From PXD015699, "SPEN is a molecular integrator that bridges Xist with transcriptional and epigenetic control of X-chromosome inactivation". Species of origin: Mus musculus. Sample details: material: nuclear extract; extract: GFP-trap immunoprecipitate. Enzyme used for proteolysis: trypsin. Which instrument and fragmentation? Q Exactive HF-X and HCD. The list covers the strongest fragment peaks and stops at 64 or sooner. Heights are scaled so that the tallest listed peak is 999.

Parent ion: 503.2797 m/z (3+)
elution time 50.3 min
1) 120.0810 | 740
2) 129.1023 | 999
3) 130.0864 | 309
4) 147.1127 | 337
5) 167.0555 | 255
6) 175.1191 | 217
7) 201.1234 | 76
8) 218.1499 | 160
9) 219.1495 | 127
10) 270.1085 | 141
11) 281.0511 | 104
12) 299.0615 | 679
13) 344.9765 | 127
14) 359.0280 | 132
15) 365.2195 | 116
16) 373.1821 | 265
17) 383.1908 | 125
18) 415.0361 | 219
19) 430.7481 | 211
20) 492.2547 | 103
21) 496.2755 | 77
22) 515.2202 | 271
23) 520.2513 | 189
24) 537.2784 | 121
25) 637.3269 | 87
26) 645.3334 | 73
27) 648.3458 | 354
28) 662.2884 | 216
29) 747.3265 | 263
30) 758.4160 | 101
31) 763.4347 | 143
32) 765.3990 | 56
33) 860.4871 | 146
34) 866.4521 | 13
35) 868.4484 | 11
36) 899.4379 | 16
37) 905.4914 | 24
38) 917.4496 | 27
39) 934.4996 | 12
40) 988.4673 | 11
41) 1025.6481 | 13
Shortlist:
* TRDFKPGDLIFAK, firm
Modifications: none
Chemical formula: C70H110N18O19
Monoisotopic mass: 1506.8195 Da
Share of listed intensity explained: 60%
Bonds covered: 8 of 12
Organism: Mus musculus
Fragment ions: 120.08 is immonium F, 129.10 is y1-H2O, 130.09 is y1-NH3, 147.11 is y1, 201.12 is y2-NH3, 218.15 is y2, 270.11 is internal PGD, 365.22 is y3, 373.18 is b3, 383.19 is internal PGDL, 430.75 is y8++, 492.25 is a4, 496.28 is internal PGDLI, 520.25 is b4, 637.33 is b11-NH3++, 648.35 is b5, 763.43 is y7, 860.49 is y8, 899.44 is b8-H2O, 917.45 is b8